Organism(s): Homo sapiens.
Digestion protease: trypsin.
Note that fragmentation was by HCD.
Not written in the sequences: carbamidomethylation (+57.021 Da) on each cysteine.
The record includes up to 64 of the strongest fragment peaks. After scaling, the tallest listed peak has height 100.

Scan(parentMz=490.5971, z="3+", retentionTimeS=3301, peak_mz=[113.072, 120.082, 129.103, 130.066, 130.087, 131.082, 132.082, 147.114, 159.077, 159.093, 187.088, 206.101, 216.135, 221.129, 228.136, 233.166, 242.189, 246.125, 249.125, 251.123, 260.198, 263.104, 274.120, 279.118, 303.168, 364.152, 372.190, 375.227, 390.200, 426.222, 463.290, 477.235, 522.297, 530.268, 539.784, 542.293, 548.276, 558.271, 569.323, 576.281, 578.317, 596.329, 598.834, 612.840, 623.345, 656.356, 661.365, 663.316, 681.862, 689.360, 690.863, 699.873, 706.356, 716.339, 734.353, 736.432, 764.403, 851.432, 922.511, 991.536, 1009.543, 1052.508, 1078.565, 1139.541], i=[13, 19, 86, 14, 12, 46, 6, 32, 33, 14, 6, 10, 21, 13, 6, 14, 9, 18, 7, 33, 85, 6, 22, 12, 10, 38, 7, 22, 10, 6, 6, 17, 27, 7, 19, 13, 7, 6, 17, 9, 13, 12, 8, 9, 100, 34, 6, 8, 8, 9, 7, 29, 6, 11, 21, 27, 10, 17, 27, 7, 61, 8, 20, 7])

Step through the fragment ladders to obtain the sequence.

A neutral mass of 1468.769 Da follows from the precursor at m/z 490.5971 with charge 3+.

The y-ion series, read from the C-terminus, with a start of 19.018 (water plus a proton):
y1 147.114: +128.096 = K
y2 260.198: +113.084 = L/I
y3 375.227: +115.029 = D
y4 522.297: +147.070 = F
y5 623.345: +101.048 = T
y6 736.432: +113.087 = L/I
y7 922.511: +186.079 = W
y8 1009.543: +87.032 = S
Gap between the last y ion and the whole peptide (MH+): 460.23 = a gap that this step does not resolve

Stepping through the b ions from the N-terminus, beginning from a proton (1.007):
b2 159.077: +158.070 = a gap that fits A + S, or G + T (order open)
b(n) 548.276: +389.199 = a gap that this step does not resolve
b(n) 734.353: +186.077 = W

Given the precursor mass, the b ion at 159.077 and the y ion at 1009.543 break bonds that are 302.16 apart: a gap that this step does not resolve

Together the steps give [158.070][302.16]SWLTFDLK, with each open stretch written as its mass. L stands for leucine or isoleucine, which have the same mass.

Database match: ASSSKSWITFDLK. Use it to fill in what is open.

AS accounts for the 158.070 gap (calc. 158.069).
SSK accounts for the 302.16 gap (calc. 302.159).
Total: 1468.756 Da calculated, 1468.769 Da from the precursor.

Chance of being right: 99%
Fragment assignments: 120.082 = immonium F, 129.103 = y1-H2O, 130.087 = y1-NH3, 131.082 = a2, 147.114 = y1, 159.077 = b2, 159.093 = immonium W, 216.135 = int. SK, 221.129 = int. TF-CO, 242.189 = y2-H2O, 246.125 = int. SW-CO, 249.125 = int. TF, 260.198 = y2, 263.104 = int. FD, 274.120 = int. SW, 303.168 = y5-H2O^2, 364.152 = int. TFD, 375.227 = y3, 390.200 = int. SSSK, 477.235 = int. ITFD, 522.297 = y4, 548.276 = b6, 569.323 = y9^2, 612.840 = y10^2, 623.345 = y5, 656.356 = y11^2, 690.863 = y12-H2O^2, 699.873 = y12^2, 706.356 = a7, 716.339 = b7-H2O, 734.353 = b7, 736.432 = y6, 922.511 = y7, 991.536 = y8-H2O, 1009.543 = y8